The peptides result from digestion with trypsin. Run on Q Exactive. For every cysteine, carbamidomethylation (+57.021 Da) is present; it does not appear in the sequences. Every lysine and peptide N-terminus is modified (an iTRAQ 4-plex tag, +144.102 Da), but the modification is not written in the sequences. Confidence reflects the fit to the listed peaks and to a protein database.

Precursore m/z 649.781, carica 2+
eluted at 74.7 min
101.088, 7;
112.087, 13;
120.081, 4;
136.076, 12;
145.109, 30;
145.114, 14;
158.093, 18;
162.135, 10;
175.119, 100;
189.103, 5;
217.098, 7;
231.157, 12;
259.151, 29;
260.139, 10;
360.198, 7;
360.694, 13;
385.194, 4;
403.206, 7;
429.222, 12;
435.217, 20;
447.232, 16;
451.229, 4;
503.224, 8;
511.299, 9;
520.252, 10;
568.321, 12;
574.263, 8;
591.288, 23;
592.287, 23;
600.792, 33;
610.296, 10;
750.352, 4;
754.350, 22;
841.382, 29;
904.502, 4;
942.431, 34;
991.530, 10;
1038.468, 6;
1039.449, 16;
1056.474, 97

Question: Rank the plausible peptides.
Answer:
* NTSYAS[Phospho]FER [very high, 99%]

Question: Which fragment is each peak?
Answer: 112.087 imm. R-NH3, 120.081 imm. F, 136.076 imm. Y, 145.109 whole tag, 158.093 y1-NH3, 175.119 y1, 231.157 a1, 259.151 b1, 360.198 b2, 429.222 b3-H2O, 447.232 b3, 451.229 y3, 520.252 y4-H3PO4, 591.288 y5-H3PO4, 592.287 b4-H2O, 600.792 prec-H3PO4²⁺, 610.296 b4, 750.352 b6-H3PO4, 754.350 y6-H3PO4, 841.382 y7-H3PO4, 942.431 y8-H3PO4

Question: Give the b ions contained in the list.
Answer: b1, b2, b3 and b4.